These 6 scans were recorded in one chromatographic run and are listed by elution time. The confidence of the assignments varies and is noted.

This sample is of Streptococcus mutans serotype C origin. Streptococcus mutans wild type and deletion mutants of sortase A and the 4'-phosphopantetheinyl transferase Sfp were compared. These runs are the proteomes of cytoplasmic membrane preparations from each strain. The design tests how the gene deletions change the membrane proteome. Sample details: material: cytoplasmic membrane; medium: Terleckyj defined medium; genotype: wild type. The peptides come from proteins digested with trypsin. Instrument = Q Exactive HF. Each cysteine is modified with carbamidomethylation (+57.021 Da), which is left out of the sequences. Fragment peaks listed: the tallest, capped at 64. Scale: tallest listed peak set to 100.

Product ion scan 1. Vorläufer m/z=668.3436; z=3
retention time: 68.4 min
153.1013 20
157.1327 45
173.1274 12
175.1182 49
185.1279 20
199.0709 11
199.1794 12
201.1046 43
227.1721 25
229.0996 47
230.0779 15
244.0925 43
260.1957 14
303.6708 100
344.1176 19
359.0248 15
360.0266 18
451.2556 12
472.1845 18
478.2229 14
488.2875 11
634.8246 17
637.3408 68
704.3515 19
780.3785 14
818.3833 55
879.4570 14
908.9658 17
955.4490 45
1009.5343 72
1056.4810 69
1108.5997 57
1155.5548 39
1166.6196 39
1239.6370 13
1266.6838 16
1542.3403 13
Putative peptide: ENYTIIIVTHNMQQAAR as its M+1 isotope
Conf.: 0.98
Ions assigned: 1056.48 is y9; 818.38 is y7; 175.12 is y1; 955.45 is y8; 244.09 is b2; 1155.55 is y10; 1166.62 is b10-H2O; 704.35 is y6; 634.82 is y11(2+); 478.22 is y8(2+)

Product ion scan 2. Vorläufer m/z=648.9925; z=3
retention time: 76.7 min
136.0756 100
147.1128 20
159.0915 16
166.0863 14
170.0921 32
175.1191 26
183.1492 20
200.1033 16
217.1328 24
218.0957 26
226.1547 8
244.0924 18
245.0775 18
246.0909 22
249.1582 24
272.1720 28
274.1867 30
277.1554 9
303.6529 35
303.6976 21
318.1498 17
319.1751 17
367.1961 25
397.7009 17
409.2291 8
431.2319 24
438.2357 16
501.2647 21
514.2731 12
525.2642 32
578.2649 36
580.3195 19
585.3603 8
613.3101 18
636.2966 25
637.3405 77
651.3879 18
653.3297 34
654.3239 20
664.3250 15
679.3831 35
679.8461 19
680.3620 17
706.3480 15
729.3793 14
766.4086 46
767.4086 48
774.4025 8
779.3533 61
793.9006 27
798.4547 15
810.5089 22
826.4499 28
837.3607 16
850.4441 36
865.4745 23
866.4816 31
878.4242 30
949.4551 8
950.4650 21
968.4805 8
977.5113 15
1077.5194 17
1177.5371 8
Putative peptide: unassigned

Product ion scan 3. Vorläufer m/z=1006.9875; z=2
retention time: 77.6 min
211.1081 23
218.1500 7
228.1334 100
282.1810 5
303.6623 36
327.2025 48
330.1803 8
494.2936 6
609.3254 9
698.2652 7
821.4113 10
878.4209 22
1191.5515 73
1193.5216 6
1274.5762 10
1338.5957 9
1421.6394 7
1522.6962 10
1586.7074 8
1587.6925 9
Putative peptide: VQVVTFM[Oxidation]PSEGPDDLYAK as its M+1 isotope
Conf.: 0.99
Ions assigned: 228.13 is b2; 1191.55 is b11; 327.20 is b3; 211.11 is b2-NH3; 878.42 is y8; 1522.70 is y14-CH4SO; 821.41 is b7; 609.33 is y5; 1338.60 is y12; 1586.71 is y14; 218.15 is y2; 494.29 is y4

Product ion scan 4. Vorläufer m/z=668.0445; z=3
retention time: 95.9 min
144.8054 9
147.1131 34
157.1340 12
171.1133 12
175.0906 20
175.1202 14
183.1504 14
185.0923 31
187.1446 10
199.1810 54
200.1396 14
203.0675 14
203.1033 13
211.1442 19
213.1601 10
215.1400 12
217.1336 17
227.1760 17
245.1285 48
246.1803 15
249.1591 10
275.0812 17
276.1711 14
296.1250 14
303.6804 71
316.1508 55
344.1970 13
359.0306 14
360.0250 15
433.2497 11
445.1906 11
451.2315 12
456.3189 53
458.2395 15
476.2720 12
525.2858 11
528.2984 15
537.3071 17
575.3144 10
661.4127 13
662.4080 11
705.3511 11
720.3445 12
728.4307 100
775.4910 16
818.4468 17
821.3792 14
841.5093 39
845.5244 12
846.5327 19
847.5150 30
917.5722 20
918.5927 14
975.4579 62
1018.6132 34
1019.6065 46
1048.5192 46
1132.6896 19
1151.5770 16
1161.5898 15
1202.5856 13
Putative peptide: AKIYNN[Deamidated]ITELIGNTPIVK
Conf.: 0.50
Competing matches: AKIYN[Deamidated]NITELIGNTPIVK (confidence 0.45)
Localization is not certain.
Ions assigned (first sequence): 728.43 is y7; 456.32 is y4; 1048.52 is b9; 841.51 is y8; 147.11 is y1; 818.45 is b7; 246.18 is y2; 200.14 is b2; 705.35 is b6

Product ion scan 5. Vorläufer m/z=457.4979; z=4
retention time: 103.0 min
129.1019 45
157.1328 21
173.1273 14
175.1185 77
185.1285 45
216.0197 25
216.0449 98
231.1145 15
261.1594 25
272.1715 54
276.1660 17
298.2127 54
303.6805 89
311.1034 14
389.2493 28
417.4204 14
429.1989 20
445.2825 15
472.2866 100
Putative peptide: EADIKFDLAFTSVLTR as its M+1 isotope
Conf.: 0.75
Competing matches: M[Oxidation]YEFLDKLVTVSLPR (confidence 0.10); anything else (confidence 0.15)
The evidence is split between these peptides.
Ions assigned (first sequence): 175.12 is y1; 389.25 is y3; 429.20 is b4; 276.17 is y2

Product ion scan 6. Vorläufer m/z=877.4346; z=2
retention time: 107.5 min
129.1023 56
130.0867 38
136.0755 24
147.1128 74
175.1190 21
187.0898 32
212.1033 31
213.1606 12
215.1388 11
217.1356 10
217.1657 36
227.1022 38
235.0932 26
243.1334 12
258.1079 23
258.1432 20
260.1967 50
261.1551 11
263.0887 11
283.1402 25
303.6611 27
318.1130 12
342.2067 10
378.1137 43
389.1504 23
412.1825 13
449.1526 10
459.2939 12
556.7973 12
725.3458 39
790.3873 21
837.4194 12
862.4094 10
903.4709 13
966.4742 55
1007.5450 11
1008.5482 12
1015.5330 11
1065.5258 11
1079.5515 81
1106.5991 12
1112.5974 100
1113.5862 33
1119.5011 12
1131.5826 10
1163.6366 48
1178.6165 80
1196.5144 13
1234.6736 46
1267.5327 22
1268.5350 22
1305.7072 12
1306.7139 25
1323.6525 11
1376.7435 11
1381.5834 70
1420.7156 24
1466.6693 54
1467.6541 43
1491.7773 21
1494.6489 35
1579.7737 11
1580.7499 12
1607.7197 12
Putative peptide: MMDAAAGVEQVAANIIK, carrying a sodium ion in place of a proton (+21.982 Da) at an undetermined site
Conf.: 0.90
Ions assigned: 147.11 is y1; 1381.58 is b14; 129.10 is y1-H2O; 1466.67 is a15; 260.20 is y2; 1163.64 is y11; 1234.67 is y12; 378.11 is b3; 130.09 is y1-NH3; 1494.65 is b15; 235.09 is a2; 389.15 is MDAA internal; 258.11 is DAA internal; 1268.54 is b13 M+1; 1267.53 is b13; 1491.78 is y15; 1196.51 is b12; 1106.60 is y10; 318.11 is MDA internal; 1305.71 is y13; 1008.55 is y9 M+1; 263.09 is b2; 1007.55 is y9; 1376.74 is y14; 449.15 is b4